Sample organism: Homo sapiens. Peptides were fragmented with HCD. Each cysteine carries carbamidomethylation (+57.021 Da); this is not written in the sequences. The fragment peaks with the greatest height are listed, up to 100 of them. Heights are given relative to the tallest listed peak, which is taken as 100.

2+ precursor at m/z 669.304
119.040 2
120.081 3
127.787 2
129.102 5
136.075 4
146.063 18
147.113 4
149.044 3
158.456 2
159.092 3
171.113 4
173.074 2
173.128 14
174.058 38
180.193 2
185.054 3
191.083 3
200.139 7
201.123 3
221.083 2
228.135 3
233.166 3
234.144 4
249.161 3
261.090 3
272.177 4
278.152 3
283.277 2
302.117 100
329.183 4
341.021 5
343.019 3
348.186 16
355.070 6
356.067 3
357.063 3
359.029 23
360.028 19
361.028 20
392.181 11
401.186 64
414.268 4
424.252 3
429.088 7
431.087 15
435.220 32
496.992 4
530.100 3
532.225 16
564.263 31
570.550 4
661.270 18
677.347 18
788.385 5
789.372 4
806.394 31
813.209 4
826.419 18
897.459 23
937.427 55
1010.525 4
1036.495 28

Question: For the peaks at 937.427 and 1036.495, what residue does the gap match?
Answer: For a gap of 99.068, the match is valine (V), with residue mass 99.068.

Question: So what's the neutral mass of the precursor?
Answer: 1336.593 Da [(m/z − 1.00728) × 2].

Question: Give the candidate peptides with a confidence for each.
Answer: [Acetyl]-MQVMELESNSK
Reliability: fairly confident

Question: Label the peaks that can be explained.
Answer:
- 129.10: y(1)-H2O
- 146.06: a(1)
- 147.11: y(1)
- 174.06: b(1)
- 200.14: internal QV-CO
- 228.14: internal QV
- 234.14: y(2)
- 261.09: internal ME
- 302.12: b(2)
- 348.19: y(3)
- 401.19: b(3)
- 435.22: y(4)
- 532.23: b(4)
- 564.26: y(5)
- 661.27: b(5)
- 677.35: y(6)
- 788.39: y(7)-H2O
- 789.37: y(7)-NH3
- 806.39: y(7)
- 937.43: y(8)
- 1036.50: y(9)

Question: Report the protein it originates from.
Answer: Angiopoietin-related protein 7 (ANGPTL7, O43827), residues 79 to 89.

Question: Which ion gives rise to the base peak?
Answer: At m/z 302.117: b(2), corresponding to the first 2 residues (MQ), charge 1+.